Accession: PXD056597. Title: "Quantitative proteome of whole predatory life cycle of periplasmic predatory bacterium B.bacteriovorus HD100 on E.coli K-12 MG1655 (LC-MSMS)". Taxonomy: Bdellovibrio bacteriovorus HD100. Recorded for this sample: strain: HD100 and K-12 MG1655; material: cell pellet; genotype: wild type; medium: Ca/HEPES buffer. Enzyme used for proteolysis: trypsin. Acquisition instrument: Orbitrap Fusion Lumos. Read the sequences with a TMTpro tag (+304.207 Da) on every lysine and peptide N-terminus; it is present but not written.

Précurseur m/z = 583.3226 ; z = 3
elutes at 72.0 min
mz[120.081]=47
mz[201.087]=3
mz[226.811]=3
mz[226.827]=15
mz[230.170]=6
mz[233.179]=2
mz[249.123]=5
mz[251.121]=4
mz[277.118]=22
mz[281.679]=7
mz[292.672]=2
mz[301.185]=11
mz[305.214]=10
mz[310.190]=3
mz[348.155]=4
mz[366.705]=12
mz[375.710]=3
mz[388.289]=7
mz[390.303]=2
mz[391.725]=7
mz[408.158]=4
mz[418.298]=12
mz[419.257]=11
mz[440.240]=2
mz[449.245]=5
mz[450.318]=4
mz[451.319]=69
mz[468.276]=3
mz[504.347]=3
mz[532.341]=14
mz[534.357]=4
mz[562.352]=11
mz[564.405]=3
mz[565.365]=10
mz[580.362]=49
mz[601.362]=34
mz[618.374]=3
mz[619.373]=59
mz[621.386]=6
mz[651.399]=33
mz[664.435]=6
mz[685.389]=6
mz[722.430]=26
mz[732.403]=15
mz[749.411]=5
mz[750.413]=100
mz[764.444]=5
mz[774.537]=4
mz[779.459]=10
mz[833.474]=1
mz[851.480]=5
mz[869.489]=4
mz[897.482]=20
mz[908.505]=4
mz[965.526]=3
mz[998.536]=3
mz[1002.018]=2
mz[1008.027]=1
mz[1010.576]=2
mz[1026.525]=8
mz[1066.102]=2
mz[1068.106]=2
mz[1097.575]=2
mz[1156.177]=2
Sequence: NLSMFEAAEK (confidence 99%)
Mods: only the fixed ones | Calculated monoisotopic mass: 1746.9472 Da | Precursor mass error: -0.7 ppm | Intensity explained: 75% | Bonds covered: 9 of 9 | Protein match: DNA 3'-5' helicase (pcrA, Q6MI36) | Residues: 441-450 | Protein's organism: Bdellovibrio bacteriovorus | Neutral mass: 1746.946 Da
Peak labels: 120.081 (imm(F)); 201.087 (internal EA); 249.123 (internal FE-CO); 277.118 (internal FE); 281.679 (y2-H2O++); 305.214 (cleaved tag); 348.155 (internal FEA); 408.158 (internal MFE); 419.257 (b1+); 451.319 (y1+); 504.347 (a2+); 532.341 (b2+); 562.352 (y2-H2O+); 580.362 (y2+); 601.362 (b3-H2O+); 619.373 (b3+); 651.399 (y3+); 722.430 (y4+); 732.403 (b4-H2O+); 750.413 (b4+); 833.474 (y5-H2O+); 851.480 (y5+); 869.489 (a5+); 897.482 (b5+); 1026.525 (b6+)
Apparently also in the isolation window: IFVDEGPSM[+15.9949]K (3+), giving 565.365 (b2+); 664.435 (b3+); 685.389 (y3+); 779.459 (b4+); 908.505 (b5+); 965.526 (b6+)